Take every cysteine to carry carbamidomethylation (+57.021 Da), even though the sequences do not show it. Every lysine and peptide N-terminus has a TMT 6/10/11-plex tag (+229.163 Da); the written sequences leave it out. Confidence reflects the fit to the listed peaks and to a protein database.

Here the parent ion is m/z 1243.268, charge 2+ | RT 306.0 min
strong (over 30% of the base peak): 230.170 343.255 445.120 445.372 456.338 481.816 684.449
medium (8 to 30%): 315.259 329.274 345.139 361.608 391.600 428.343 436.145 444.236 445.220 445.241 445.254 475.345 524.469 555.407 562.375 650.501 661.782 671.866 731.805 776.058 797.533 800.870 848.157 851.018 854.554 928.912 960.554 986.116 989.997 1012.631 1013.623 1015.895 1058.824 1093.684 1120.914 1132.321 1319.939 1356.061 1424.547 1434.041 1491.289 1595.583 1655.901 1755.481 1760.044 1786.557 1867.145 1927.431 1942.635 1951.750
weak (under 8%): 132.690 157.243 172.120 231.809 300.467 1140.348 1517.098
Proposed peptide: IIVELGASVVTVSEAIISVK
Est. probability: 0.90
Modified residues: only the fixed ones
Chemical formula: C108[13C]8H203N23[15N]2O33
Explained intensity: 32%
Cleavages seen: 9 of 19
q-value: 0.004
Source protein: Mucin-6 (MUC6, Q6W4X9)
Residues: 97-116
Protein's organism: Homo sapiens
Residues the ladder does not order: A7-S8, V9-I17, V19-K20
Peak assignments: cleaved tag at 230.170; b1 at 343.255; b2 at 456.338; b4 at 684.449; b3 at 555.407; a1 at 315.259; y3 at 562.375; b9-18 at 1093.684; y2 at 475.345; b5 at 797.533; b6 at 854.554; a2 at 428.343; b8 at 1012.631

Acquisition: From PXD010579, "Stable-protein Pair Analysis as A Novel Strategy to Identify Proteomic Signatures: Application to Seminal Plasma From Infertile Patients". Sample from Homo sapiens. Cell-free seminal plasma; reduction with TCEP, alkylation with IAA, acetone precipitation, trypsin digestion; TMT 10-plex labelling, C18 clean-up; nano-LC C18 320 min gradient on LTQ-Orbitrap Velos, positive mode, top-50 HCD MS2. The sample: material: seminal plasma. For digestion, trypsin was used. Acquisition: HCD on LTQ Orbitrap Velos.